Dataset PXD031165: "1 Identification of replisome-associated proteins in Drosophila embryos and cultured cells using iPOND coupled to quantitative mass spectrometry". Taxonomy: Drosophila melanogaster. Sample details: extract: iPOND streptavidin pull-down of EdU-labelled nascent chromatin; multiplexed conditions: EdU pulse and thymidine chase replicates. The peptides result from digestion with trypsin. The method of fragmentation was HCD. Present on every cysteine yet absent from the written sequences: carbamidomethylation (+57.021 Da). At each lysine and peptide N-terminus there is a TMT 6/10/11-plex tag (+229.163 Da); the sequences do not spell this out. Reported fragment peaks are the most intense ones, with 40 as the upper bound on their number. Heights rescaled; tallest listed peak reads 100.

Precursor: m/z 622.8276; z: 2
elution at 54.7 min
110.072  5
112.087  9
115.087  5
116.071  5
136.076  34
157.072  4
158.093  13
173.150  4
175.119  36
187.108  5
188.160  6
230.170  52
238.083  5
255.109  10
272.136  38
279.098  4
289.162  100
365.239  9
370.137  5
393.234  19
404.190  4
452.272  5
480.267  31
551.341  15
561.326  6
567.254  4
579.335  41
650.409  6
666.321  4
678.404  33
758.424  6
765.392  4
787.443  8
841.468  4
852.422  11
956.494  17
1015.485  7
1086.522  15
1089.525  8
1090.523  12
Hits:
#1 YSVVYDNR (prob. 0.99)
Mods: only the fixed ones; Mass error: +0.5 ppm; From protein: SAM50-like protein CG7639 (CG7639, Q9V784); Species: Drosophila melanogaster; Neutral mass: 1243.641 Da; Order taken from the database: none
Fragment assignments:
m/z 112.09: imm(R-NH3)
m/z 136.08: imm(Y)
m/z 158.09: y1-NH3
m/z 175.12: y1
m/z 187.11: int SV
m/z 230.17: intact tag
m/z 272.14: y2-NH3
m/z 279.10: int YD
m/z 289.16: y2
m/z 365.24: a1
m/z 393.23: b1
m/z 404.19: y3
m/z 452.27: a2
m/z 480.27: b2
m/z 551.34: a3
m/z 561.33: b3-H2O
m/z 567.25: y4
m/z 579.34: b3
m/z 650.41: a4
m/z 666.32: y5
m/z 678.40: b4
m/z 765.39: y6
m/z 841.47: b5
m/z 852.42: y7
m/z 956.49: b6